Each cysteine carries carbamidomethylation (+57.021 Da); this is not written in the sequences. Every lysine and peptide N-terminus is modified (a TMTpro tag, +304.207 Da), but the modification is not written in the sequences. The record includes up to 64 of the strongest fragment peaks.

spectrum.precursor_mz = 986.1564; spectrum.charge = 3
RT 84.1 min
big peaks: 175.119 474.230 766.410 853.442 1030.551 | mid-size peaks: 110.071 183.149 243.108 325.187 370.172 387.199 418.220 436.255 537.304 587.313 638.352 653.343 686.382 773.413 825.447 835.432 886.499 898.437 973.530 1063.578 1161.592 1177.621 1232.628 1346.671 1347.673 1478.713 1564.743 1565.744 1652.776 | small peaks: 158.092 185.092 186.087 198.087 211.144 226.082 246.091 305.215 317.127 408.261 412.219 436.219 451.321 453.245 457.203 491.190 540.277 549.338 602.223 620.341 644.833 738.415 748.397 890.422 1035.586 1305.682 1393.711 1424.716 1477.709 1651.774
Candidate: MTTQSPLNQSSMNAMGSLSVLSPDR - almost certain, 99%
Precursor mass error: +1.7 ppm
Explained intensity: 90%
Backbone bonds with an ion: 22 of 24
Organism: Homo sapiens
Precursor neutral mass: 2955.447 Da
Order not fixed by the main ion series: P6-L7, P23-D24
Annotation: 158.092 (y1-NH3), 175.119 (y1), 183.149 (PL-CO internal), 185.092 (SP internal), 186.087 (NA internal), 211.144 (PL internal), 243.108 (NQ internal), 246.091 (MN internal), 305.215 (whole tag), 317.127 (MNA internal), 325.187 (PLN internal), 370.172 (y3-NH3), 387.199 (y3), 408.261 (a1), 412.219 (SPLN internal), 436.255 (b1), 453.245 (PLNQ internal), 457.203 (y4-NH3), 474.230 (y4), 537.304 (b2), 540.277 (PLNQS internal), 587.313 (y5), 620.341 (b3-H2O), 638.352 (b3), 686.382 (y6), 738.415 (a4), 748.397 (b4-H2O), 766.410 (b4), 773.413 (y7), 825.447 (a5), 835.432 (b5-H2O), 853.442 (b5), 886.499 (y8), 890.422 (y17^2), 973.530 (y9), 1030.551 (y10), 1035.586 (a7), 1063.578 (b7), 1161.592 (y11), 1177.621 (b8), 1232.628 (y12), 1305.682 (b9), 1346.671 (y13), 1347.673 (y13 iso1), 1477.709 (y14), 1478.713 (y14 iso1), 1564.743 (y15), 1565.744 (y15 iso1), 1651.774 (y16), 1652.776 (y16 iso1)

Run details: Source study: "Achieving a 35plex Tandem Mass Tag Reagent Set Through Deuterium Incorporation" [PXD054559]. Sample organism: Homo sapiens. Recorded for this sample: material: cells. Proteins were proteolysed with trypsin. Which fragmentation method? HCD.